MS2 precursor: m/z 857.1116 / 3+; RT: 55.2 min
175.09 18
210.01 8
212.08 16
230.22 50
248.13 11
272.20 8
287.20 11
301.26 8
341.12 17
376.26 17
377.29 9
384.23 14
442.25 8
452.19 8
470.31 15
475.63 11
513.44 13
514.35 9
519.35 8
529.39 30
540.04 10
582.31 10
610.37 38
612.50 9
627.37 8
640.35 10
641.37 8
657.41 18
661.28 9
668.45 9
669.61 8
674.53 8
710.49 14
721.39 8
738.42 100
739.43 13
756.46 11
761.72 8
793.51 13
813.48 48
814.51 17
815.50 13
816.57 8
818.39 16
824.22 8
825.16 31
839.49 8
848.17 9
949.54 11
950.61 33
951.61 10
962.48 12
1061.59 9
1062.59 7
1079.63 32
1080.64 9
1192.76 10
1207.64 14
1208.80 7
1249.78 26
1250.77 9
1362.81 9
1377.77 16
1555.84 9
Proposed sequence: (tmt)-GPPEQPNEELGIEHGVQPLGSR
Assignment confidence: 99%
Mods: a TMT 6/10/11-plex tag on the N-terminus | Elemental formula: C108[13C]4H178N31[15N]O37 | Calculated monoisotopic mass: 2568.3135 Da | Mass error: -0.2 ppm | Explained intensity: 57% | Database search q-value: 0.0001 | Precursor neutral mass: 2568.313 Da
Peak annotations: y1 = 175.09 | b1 = 287.20 | y3-18 = 301.26 | b2 = 384.23 | y5 = 529.39 | b4 = 610.37 | y6-17 = 640.35 | y6 = 657.41 | a5 = 710.49 | b5-17 = 721.39 | b5 = 738.42 | y7 = 756.46 | y21^3 = 761.72 | y8 = 813.48 | y8 iso1 = 814.51 | b6-17 = 818.39 | b7 = 949.54 | y9 = 950.61 | y9 iso1 = 951.61 | b8-17 or y10-18 = 1061.59 | y10 = 1079.63 | y10 iso1 = 1080.64 | y11 = 1192.76 | b9 = 1207.64 | b9 iso1 = 1208.80 | y12 = 1249.78 | y12 iso1 = 1250.77 | y13 = 1362.81 | b11 = 1377.77

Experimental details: The sample was sourced from Homo sapiens. The enzyme used for digestion was trypsin. Instrument: Orbitrap Fusion (fragmentation by HCD). Expect fragment mass errors of up to 0.5 m/z.